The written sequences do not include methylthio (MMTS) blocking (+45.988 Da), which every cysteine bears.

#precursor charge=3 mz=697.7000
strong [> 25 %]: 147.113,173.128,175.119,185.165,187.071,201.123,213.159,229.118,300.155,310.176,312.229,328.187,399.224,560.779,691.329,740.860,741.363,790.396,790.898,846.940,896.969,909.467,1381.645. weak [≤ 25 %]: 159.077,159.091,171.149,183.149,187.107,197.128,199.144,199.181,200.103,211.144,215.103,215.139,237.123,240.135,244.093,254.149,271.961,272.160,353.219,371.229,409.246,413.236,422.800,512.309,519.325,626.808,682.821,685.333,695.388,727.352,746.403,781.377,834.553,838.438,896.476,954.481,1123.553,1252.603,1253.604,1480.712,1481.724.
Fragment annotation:
mz,ion
147.113,y1 +K
310.176,y2 +Y
409.246,y3 +V
781.377,y6 +NEE
909.467,y7 +K
1123.553,y9 +DV
1252.603,y10 +E
626.808,y10(2+)
1381.645,y11 +E
691.329,y11(2+)
1480.712,y12 +V
740.860,y12(2+)
790.396,y13(2+) +V
846.940,y14(2+) +L
896.476,y15(2+) +V
187.071,b2 +AD
300.155,b3 +I
399.224,b4 +V
512.309,b5 +L
682.821,y11-17(2+)
159.077,a2
272.160,a3
371.229,a4
171.149,int(VV-28)
185.165,int(IV-28)
187.107,int(DV-28)
199.144,int(VV)
201.123,int(DI-28)
213.159,int(IV)
215.103,int(DV)
229.118,int(DI)
244.093,int(NE)
312.229,int(VLV)
328.187,int(DIV)
741.363,y12(2+) M+1
790.898,y13(2+) M+1
1253.604,y10 M+1
1481.724,y12 M+1
Best match: ADIVLVVEEDVKNEEVYK
Estimated probability: 99%
Elemental formula: C93H151N21O33
Cleavages seen: 13 of 17
Taxon: Diaphorina citri
Precursor neutral mass: 2090.078 Da

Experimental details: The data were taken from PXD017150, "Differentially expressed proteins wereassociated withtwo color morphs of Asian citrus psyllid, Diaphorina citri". organism=Diaphorina citri. Protein digestion was performed with trypsin. Which instrument? Q Exactive.